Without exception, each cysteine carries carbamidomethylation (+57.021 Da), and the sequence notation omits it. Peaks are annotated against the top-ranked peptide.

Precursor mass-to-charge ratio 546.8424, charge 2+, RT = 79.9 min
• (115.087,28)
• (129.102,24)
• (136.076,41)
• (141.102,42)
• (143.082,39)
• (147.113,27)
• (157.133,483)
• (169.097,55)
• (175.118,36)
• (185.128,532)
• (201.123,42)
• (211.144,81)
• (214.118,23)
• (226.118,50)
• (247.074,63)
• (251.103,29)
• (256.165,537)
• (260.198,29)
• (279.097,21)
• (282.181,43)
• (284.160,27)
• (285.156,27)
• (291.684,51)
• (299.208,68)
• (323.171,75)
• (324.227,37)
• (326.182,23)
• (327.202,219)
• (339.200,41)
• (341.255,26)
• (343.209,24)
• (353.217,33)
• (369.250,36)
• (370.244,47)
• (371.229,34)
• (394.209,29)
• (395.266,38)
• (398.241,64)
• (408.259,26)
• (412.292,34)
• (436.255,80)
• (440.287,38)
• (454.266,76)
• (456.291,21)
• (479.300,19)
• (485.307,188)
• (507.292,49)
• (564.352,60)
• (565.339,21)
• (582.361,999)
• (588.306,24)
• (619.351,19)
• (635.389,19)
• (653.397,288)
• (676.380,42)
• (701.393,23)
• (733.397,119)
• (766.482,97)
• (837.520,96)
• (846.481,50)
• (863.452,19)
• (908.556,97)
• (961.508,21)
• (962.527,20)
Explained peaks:
- y5, 582.36
- b3, 256.17
- b2, 185.13
- a2, 157.13
- y6, 653.40
- b4, 327.20
- y4, 485.31
- y9, 908.56
- y7, 766.48
- y8, 837.52
- internal-PPQL, 436.26
- internal-PPQ, 323.17
- a4, 299.21
- internal-AP, 169.10
- y5++, 291.68
- internal-PQ, 226.12
- y3-H2O, 370.24
- internal-LAP, 282.18
- internal-AP-CO, 141.10
- internal-PQL, 339.20
- internal-AA, 143.08
- b5, 440.29
- internal-LAAL, 369.25
- y3-NH3, 371.23
- a5, 412.29
- internal-ALAP, 353.22
- internal-APPQ, 394.21
- y2, 260.20
- internal-AA-CO, 115.09
- y1, 147.11
- y1-H2O, 129.10
- y5-NH3, 565.34
Candidate: ALAALAPPQLK (99%)
Mods: none
Formula: C51H89N13O13
Error: -0.0 ppm
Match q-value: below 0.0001
Protein: NADPH-dependent FMN reductase (Rmet_2021, Q1LLS6)
Organism: Cupriavidus metallidurans
Neutral mass: 1091.670 Da
Stretches of unproven order: A1-L2, P8-Q9
Looks chimeric with: MDLGGYLPAR [z=2] - y1 175.12, b2 247.07, y3 343.21, y4 456.29, y6 676.38, y7 733.40, y8 846.48, y9 961.51

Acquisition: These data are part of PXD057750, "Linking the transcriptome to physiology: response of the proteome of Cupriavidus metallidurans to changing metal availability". In terms of species, the sample is from Cupriavidus metallidurans CH34. Digestion enzyme: trypsin. The spectra come from Orbitrap Exploris 480, and fragmentation was by HCD.